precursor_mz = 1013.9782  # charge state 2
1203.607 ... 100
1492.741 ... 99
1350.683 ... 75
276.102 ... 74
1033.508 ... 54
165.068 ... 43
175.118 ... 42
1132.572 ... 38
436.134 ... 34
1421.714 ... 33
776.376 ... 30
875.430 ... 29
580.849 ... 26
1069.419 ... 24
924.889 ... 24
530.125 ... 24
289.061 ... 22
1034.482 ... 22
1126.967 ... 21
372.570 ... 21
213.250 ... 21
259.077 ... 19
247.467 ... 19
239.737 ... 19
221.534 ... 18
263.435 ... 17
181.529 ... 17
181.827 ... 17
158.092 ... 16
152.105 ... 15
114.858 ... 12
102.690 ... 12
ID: M[Oxidation]QC[Carbamidomethyl]VAAFAVSAVASQWER [confident]
Elemental formula: C87H135N25O27S2
Calculated mass: 2025.9401 Da
Precursor mass error: +0.9 ppm
Explained intensity: 62%
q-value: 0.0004
Neutral mass: 2025.942 Da
Ion assignments: 1203.607 is y11+, 1492.741 is y14+, 1350.683 is y12+, 276.102 is b2+, 1033.508 is y9+, 175.118 is y1+, 1132.572 is y10+, 436.134 is b3+, 1421.714 is y13+, 776.376 is y6+, 875.430 is y7+, 259.077 is b2-NH3+, 158.092 is y1-NH3+

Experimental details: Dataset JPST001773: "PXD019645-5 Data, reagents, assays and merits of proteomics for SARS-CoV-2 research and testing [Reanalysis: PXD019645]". Cell lysate digested and fractionated offline (about 48 fractions); fractions analysed by LC-MS/MS on an Orbitrap Fusion Lumos, processed with MaxQuant. The digesting enzyme was trypsin. MS instrument: Orbitrap Fusion Lumos.